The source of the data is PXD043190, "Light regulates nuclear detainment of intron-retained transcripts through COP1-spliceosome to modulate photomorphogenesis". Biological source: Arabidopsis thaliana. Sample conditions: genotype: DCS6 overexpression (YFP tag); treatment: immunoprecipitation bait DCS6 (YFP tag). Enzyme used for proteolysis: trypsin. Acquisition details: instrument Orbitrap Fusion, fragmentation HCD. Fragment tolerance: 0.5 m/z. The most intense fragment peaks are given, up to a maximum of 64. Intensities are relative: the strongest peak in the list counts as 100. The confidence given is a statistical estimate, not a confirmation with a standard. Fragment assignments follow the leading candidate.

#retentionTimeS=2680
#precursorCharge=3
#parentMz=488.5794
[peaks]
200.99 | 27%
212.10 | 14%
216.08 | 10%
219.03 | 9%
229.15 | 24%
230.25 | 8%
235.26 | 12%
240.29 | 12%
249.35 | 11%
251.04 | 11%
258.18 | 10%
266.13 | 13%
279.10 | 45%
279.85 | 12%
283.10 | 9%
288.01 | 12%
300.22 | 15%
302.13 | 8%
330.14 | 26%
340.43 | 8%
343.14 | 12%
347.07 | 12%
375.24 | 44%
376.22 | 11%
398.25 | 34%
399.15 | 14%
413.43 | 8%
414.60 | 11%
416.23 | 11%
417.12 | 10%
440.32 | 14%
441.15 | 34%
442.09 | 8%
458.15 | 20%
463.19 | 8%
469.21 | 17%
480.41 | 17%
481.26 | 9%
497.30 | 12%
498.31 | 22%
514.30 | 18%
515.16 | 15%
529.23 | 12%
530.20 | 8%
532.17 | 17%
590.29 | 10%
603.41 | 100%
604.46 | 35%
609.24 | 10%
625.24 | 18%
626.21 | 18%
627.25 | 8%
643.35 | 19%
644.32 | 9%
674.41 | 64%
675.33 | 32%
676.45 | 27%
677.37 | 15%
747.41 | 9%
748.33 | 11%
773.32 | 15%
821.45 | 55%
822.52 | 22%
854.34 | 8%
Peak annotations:
375.24  y3
603.41  y5
674.41  y6
821.45  y7
216.08  b2
330.14  b4
458.15  b5
643.35  b7
441.15  b5-NH3
302.13  a4 or y5²⁺
625.24  b7-H2O or y12²⁺
376.22  y3 iso1
442.09  b5-NH3 iso1
604.46  y5 iso1
644.32  b7 iso1
675.33  y6 iso1
822.52  y7 iso1
What it could be:
1. QSGGQGQFADITVR - 99%
Chemical formula: C61H98N20O22 | Calculated mass: 1462.7165 Da | Precursor error: -0.1 ppm | Backbone bonds with an ion: 7 of 13 | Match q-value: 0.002 | Precursor neutral mass: 1462.716 Da